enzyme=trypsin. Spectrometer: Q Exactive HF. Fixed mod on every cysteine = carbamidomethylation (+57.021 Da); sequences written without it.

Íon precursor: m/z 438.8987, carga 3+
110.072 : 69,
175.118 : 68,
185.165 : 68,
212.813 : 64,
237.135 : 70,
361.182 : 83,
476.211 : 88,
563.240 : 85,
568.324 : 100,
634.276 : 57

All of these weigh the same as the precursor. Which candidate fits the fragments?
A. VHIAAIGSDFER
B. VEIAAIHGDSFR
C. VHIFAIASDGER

VHIFAIASDGER, labeled C.

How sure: 99%
Identified fragments: 110.072 -> imm(H), 175.118 -> y1, 237.135 -> b2, 361.182 -> y3, 476.211 -> y4, 563.240 -> y5, 568.324 -> b5, 634.276 -> y6